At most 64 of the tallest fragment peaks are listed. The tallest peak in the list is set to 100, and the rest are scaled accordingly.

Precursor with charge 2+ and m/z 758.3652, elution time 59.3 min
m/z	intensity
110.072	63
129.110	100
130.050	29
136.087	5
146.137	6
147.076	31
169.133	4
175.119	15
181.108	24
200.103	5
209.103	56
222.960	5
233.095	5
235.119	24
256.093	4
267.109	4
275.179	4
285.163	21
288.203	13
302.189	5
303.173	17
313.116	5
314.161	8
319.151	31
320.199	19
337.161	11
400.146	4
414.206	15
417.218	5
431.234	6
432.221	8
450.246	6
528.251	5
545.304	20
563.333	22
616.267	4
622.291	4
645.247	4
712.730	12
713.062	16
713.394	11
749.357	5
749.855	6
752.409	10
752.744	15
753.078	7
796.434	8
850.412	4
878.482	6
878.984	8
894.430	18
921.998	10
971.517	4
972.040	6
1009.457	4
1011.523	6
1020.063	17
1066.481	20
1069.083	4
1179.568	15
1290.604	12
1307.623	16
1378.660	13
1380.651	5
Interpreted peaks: 175.119 y(1) | 288.203 y(2) | 545.304 y(4) | 894.430 y(7) | 1009.457 y(8) | 1066.481 y(9) | 1179.568 y(10) | 1307.623 y(11) | 1378.660 y(12) | 209.103 b(2) | 337.161 b(3) | 450.246 b(4) | 622.291 b(6) | 1290.604 y(11)-NH3 | 319.151 b(3)-H2O | 181.108 a(2) | 749.357 precursor-H2O++ | 749.855 precursor-NH3++ | 200.103 internal AQ | 110.072 imm. H
Rank 1: HAQLGDAYDQEIR
Confidence: 99%
Calculated mass: 1514.7114 Da | Intensity explained: 41% | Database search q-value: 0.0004 | Precursor neutral mass: 1514.716 Da | Peptide ends: one end was not made by the enzyme

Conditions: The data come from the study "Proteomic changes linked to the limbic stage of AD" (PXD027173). Species: Homo sapiens. Recorded for this sample: material: brain tissue, entorhinal cortex; clinical group: Alzheimer's disease (Braak stage III-IV); extract: NAS-d3 chemical acetylation, unenriched peptides (global proteome and acetylome). Protease for the digest: trypsin. Instrument: Q Exactive HF, HCD.